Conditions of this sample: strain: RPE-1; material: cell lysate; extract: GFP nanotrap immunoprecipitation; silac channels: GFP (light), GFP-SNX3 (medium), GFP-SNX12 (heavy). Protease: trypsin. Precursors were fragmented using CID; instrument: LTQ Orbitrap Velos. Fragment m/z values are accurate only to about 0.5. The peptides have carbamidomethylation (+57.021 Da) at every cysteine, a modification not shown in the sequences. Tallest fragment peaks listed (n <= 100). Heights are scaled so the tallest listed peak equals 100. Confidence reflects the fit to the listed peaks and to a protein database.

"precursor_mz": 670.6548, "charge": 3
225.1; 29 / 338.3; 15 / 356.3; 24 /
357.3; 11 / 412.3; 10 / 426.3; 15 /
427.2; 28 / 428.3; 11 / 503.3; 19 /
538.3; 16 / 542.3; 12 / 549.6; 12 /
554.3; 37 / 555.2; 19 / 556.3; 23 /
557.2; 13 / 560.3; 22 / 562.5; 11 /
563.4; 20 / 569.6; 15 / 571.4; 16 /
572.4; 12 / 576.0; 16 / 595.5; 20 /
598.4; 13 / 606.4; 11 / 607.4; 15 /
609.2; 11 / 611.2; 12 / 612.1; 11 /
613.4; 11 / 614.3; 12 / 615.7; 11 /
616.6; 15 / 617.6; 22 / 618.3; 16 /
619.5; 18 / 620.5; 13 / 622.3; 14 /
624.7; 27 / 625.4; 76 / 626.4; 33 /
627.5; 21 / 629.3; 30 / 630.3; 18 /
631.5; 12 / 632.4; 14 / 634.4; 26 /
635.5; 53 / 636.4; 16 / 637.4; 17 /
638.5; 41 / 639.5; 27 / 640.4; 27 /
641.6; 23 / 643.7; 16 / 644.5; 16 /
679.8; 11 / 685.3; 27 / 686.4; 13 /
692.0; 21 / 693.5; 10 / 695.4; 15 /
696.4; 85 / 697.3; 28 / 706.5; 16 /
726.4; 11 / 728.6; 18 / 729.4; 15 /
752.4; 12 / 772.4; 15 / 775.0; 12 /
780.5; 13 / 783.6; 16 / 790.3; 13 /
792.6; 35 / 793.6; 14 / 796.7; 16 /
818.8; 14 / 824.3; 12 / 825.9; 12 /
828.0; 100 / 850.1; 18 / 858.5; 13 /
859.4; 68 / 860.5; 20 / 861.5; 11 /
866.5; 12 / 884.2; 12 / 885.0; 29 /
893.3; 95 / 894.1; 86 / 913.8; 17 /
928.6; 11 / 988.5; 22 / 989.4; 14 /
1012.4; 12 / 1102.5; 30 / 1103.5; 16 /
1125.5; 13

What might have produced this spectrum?
  SHMAEESK(+8)NEYAAQLQR(+10) | very strong, 99%

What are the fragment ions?
426.3,y3
554.3,y4
625.4,y5
696.4,y6
859.4,y7
988.5,y8
1102.5,y9
792.6,y13²⁺
828.0,y14²⁺
893.3,y15²⁺
225.1,b2
427.2,b4
556.3,b5
685.3,b6
772.4,b7
693.5,b12²⁺
607.4,y5-H2O
428.3,b4 M+1
626.4,y5 M+1
686.4,b6 M+1
697.3,y6 M+1
860.5,y7 M+1
989.4,y8 M+1
1103.5,y9 M+1

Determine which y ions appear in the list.
y3, y4, y5, y6, y7, y8, y9, y13, y14 and y15.

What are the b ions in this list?
b2, b4, b5, b6, b7 and b12.